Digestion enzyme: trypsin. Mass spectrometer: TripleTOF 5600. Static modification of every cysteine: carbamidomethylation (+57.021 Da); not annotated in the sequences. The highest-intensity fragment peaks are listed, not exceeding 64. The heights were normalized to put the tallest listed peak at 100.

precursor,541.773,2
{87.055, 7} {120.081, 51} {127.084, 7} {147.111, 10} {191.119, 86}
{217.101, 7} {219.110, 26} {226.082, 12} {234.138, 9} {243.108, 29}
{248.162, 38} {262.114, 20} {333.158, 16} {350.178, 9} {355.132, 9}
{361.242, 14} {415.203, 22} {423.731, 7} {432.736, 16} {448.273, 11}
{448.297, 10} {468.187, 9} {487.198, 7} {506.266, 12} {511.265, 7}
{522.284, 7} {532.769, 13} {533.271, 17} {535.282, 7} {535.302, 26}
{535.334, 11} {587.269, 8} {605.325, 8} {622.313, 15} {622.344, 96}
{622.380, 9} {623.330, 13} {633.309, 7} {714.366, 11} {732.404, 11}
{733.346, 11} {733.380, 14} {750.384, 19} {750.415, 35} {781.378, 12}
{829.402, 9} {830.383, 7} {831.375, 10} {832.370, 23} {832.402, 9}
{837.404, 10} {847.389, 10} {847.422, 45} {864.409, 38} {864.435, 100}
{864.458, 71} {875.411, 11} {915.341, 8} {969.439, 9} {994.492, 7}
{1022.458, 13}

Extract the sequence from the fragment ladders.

Given a precursor m/z of 541.773 and a charge of 2+, the neutral mass equals 1081.531 Da.

y ladder from the C-terminus, baseline water + proton = 19.018:
y1 147.111: +128.093 = K
y2 248.162: +101.051 = T
y3 361.242: +113.080 = L/I
y4 448.273: +87.031 = S
y5 535.302: +87.029 = S
y6 622.344: +87.042 = S
y7 750.384: +128.040 = Q
y8 864.435: +114.051 = N
The gap from the last y ion to the whole peptide (MH+) is 218.10, which corresponds to a gap (could be A + F, in either order)

Stepping through the b ions from the N-terminus, beginning from a proton (1.007):
b2 219.110: +218.103 = a gap (could be A + F, in either order)
b3 333.158: +114.048 = N

Result: [218.103]NQSSSLTK, incomplete where a mass is shown. Leu and Ile weigh the same, so both are written L.

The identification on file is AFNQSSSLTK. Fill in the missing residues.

AF accounts for the 218.103 gap (calc. 218.106).
Its calculated mass is 1081.540 Da, and the precursor gives 1081.531.

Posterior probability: 95%
Peak annotations:
Imm-N 87.055
Imm-F 120.081
y1 147.111
a2 191.119
b2 219.110
internal NQ 243.108
y2 248.162
internal FN 262.114
b3 333.158
y3 361.242
y4 448.273
y9^2 506.266
precursor-H2O^2 532.769
precursor-NH3^2 533.271
y5 535.302
y6 622.344
y7-NH3 733.380
y7 750.384
y8-NH3 847.422
y8 864.435
y9-NH3 994.492